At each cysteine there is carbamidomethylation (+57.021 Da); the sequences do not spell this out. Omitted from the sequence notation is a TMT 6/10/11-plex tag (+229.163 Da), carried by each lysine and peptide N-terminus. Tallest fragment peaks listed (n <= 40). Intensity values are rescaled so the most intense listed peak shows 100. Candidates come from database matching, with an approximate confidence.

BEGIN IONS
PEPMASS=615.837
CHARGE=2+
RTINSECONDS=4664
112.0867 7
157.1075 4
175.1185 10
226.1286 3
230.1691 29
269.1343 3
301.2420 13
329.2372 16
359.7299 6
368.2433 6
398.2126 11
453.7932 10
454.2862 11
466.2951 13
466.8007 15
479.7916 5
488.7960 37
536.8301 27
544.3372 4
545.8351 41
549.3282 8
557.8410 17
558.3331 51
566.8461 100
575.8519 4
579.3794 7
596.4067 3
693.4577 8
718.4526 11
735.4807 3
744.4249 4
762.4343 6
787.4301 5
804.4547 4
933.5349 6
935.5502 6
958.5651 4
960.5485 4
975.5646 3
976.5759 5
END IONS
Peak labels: y1 +R = 175.1185 | b1 +V = 329.2372 | b2 +H = 466.2951 | b3 +L = 579.3794 | b4 +R = 735.4807 | b4^2 = 368.2433 | y1-H2O = 157.1075 | y4-H3PO4 = 398.2126 | y7-H3PO4 = 804.4547 | b4-NH3 = 718.4526 | b4-NH3^2 = 359.7299 | b7-H3PO4^2 = 479.7916 | a1 = 301.2420 | prec-H3PO4^2 = 566.8461 | immonium R-NH3 = 112.0867 | whole tag = 230.1691
Match: VHLRPGS(+79.97)R
Match confidence: very strong, 99%
Modified residues: phosphorylation on S7 | Cleavages seen: 5 of 7 | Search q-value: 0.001 | Precursor neutral mass: 1229.659 Da | Order not shown by the fragments: P5-S7

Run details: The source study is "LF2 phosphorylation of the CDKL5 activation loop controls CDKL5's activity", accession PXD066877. The sample was taken from Chlamydomonas reinhardtii. The study asks how the kinase CDKL5 (LF5) is activated by LF2 and how its loss changes cilia in Chlamydomonas. Purified flagella from wild type and lf5 mutant cells, along with CDKL5 mutant and rescued strains, were compared by TMT-labelled proteomics and phosphoproteomics. Each run holds a TMT mix of several strains. Sample conditions: method: TMT 6-plex, Q Exactive Plus. The protein sample was treated with trypsin for digestion. Fragmented using HCD.